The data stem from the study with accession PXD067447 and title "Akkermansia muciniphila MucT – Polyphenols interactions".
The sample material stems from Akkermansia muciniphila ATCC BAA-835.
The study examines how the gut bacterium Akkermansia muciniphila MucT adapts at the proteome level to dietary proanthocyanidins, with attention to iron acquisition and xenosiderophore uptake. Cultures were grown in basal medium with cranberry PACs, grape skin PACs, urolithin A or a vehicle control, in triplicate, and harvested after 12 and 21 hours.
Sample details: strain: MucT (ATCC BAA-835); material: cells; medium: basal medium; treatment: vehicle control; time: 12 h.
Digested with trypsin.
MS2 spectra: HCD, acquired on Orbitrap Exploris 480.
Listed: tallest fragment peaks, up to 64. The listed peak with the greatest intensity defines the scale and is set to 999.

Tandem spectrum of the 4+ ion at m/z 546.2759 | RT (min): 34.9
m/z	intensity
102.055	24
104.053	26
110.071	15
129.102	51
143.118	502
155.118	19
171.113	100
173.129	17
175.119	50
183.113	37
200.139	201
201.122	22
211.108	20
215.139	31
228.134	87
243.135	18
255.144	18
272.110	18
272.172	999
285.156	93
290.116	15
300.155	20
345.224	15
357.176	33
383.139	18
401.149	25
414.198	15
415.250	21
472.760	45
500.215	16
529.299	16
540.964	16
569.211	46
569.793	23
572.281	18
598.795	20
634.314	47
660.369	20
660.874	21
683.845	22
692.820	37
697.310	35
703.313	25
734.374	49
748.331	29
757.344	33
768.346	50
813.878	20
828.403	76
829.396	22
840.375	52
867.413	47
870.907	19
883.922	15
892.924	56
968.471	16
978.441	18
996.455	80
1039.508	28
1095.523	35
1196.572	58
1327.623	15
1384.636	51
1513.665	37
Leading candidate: GINLEGMTVEVAKHMNADPR
ID confidence: 0.99
Next best: none close
PTMs: none
Molecular formula: C91H152N28O30S2
Monoisotopic mass: 2181.0671 Da
Precursor error: +3.4 ppm
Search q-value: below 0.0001
From protein: OsmC family protein (Amuc_0342, B2UMX5)
Organism: Akkermansia muciniphila
Fragment annotation:
102.055	24	imm(E)
104.053	26	imm(M)
110.071	15	imm(H)
129.102	51	?
143.118	502	a2
155.118	19	?
171.113	100	b2
173.129	17	TV-CO internal
175.119	50	y1
183.113	37	TV-H2O internal
200.139	201	AK internal
201.122	22	TV internal
211.108	20	?
215.139	31	LE-CO internal
228.134	87	IN internal
243.135	18	LE internal
255.144	18	y2-NH3
272.110	18	?
272.172	999	y2
285.156	93	b3
290.116	15	GMT internal
300.155	20	LEG internal
345.224	15	?
357.176	33	NLE internal
383.139	18	?
401.149	25	?
414.198	15	NLEG internal
415.250	21	?
472.760	45	?
500.215	16	?
529.299	16	?
540.964	16	?
569.211	46	?
569.793	23	y10++
572.281	18	y5
598.795	20	?
634.314	47	y11++
660.369	20	?
660.874	21	?
683.845	22	y12++
692.820	37	?
697.310	35	?
703.313	25	y6
734.374	49	y13++
748.331	29	?
757.344	33	?
768.346	50	?
813.878	20	?
828.403	76	y15++
829.396	22	?
840.375	52	y7
867.413	47	?
870.907	19	?
883.922	15	y16-H2O++
892.924	56	y16++
968.471	16	y8
978.441	18	?
996.455	80	?
1039.508	28	y9
1095.523	35	?
1196.572	58	?
1327.623	15	?
1384.636	51	?
1513.665	37	?